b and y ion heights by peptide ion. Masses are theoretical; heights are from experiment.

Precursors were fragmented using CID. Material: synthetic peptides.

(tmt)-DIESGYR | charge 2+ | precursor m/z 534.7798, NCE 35
175.119: 14 <y1>
338.182: 2 <y2>
345.197: 33 <b1>
395.204: 3 <y3>
458.281: 14 <b2>
482.236: 100 <y4>
587.324: 90 <b3>
611.278: 8 <y5>
674.356: 11 <b4>
724.362: 42 <y6>
731.377: 45 <b5>
894.441: 41 <b6>